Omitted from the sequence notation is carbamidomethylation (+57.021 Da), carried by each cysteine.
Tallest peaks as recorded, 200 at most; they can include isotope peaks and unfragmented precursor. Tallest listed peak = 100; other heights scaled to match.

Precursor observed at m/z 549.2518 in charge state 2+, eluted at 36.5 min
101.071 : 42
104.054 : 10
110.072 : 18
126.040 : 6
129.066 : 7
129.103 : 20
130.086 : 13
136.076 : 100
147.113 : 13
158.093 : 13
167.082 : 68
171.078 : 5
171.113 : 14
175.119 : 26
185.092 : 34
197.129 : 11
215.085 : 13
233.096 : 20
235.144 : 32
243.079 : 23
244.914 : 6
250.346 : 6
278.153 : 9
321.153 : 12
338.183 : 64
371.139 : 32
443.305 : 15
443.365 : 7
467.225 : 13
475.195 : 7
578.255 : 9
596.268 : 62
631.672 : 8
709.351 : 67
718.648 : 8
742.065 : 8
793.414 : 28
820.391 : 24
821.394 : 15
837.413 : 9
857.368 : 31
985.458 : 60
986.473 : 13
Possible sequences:
* EMQIEEYR	0.99
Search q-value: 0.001
Neutral mass: 1096.489 Da
Order not fixed by the main ion series: E1-M2
Fragment annotation: 175.119 = y1 | 338.183 = y2 | 467.225 = y3 | 596.268 = y4 | 709.351 = y5 | 837.413 = y6 | 158.093 = y1-NH3 | 321.153 = y2-NH3 | 578.255 = y4-H2O | 820.391 = y6-NH3 | 243.079 = b2-H2O | 371.139 = b3-H2O | 233.096 = a2 | 101.071 = Q immonium | 104.054 = M immonium | 136.076 = Y immonium | 821.394 = y6-NH3 13C

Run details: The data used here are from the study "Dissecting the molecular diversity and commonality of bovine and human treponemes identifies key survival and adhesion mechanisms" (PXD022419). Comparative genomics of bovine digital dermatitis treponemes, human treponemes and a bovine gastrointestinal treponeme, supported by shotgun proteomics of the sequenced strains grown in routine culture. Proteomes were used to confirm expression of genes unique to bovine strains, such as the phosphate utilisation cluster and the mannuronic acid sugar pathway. Sample details: material: cell pellet. Protease: trypsin. MS/MS acquired on Q Exactive.